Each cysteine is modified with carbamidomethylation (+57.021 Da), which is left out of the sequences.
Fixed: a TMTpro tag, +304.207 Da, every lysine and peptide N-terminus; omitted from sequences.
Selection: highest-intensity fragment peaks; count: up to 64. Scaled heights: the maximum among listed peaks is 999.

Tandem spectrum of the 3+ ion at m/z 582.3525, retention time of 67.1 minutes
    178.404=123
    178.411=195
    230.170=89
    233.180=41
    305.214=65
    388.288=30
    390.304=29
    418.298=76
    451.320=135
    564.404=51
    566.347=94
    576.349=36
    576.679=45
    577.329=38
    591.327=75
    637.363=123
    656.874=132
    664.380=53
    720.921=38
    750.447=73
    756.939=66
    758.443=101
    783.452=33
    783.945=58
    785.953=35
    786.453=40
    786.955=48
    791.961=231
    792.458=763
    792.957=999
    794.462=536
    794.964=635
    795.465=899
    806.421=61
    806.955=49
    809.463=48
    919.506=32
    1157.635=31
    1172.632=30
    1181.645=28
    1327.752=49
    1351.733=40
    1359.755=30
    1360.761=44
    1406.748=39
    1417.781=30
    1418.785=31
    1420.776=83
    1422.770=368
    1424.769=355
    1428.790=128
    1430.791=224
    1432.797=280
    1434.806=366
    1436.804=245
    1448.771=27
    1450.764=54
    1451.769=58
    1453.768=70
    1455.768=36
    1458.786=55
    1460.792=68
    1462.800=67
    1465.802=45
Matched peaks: no ion series assigned
Leading candidate: no reliable match

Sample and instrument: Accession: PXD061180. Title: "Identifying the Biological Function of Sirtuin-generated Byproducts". The sample was sourced from Homo sapiens. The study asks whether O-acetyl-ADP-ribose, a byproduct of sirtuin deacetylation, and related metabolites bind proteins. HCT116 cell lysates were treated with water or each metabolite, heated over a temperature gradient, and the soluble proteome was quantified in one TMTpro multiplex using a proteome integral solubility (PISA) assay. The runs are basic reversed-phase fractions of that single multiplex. Sample conditions: strain: HCT116; material: cell lysate; extract: soluble fraction after 48-58 °C heat gradient; multiplexed treatments: water control, O-acetyl-ADP-ribose, ADP-ribose, nicotinamide, NAD, AMP (1 mM each). The enzyme used for digestion was trypsin. Fragment spectra were generated by HCD and measured on Orbitrap Fusion Lumos.